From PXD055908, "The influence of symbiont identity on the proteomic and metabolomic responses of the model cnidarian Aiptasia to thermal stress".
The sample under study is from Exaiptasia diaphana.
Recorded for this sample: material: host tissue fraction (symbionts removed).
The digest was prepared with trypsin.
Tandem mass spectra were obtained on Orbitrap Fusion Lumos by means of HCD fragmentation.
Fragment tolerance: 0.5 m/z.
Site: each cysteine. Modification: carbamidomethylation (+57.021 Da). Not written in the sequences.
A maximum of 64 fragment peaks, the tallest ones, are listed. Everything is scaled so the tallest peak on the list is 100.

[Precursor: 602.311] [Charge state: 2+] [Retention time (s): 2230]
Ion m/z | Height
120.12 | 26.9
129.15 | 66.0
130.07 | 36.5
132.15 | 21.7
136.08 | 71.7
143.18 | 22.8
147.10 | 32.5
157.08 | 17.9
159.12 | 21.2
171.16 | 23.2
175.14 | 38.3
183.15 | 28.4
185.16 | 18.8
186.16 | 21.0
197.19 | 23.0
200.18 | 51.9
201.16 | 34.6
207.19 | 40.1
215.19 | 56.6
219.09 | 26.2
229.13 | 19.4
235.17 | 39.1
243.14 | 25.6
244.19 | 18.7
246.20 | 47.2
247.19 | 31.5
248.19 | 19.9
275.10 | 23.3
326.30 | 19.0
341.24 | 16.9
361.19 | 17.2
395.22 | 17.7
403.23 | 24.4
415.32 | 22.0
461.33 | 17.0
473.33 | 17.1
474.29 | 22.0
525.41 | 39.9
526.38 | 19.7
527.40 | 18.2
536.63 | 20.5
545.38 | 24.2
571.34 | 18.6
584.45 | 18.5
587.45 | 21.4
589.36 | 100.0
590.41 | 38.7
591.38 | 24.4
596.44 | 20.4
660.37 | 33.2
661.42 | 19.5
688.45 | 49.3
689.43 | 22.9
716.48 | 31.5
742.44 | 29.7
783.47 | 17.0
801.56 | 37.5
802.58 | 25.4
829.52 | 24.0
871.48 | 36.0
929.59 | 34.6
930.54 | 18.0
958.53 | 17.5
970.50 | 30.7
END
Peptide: NCQLTLIDAR
Match probability: 99%
Other candidates: none found
Modified residues: only the fixed ones
Formula: C49H86N16O17S
Calculated monoisotopic mass: 1202.6078 Da
Explained intensity: 24%
Backbone bonds with an ion: 9 of 9
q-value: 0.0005
Protein: Ferroptosis suppressor protein 1 (A0A913X675)
Location: 72-81
Organism: Exaiptasia diaphana
Observed mass: 1202.607 Da
Order not shown by the fragments: none
Marked peaks: 157.08 (y1-H2O); 175.14 (y1); 229.13 (y2-NH3); 246.20 (y2); 275.10 (b2); 361.19 (y3); 403.23 (b3); 474.29 (y4); 545.38 (y9++); 587.45 (y5); 688.45 (y6); 689.43 (y6 isotope); 783.47 (y7-H2O); 801.56 (y7); 929.59 (y8); 930.54 (y8 isotope); 958.53 (b8)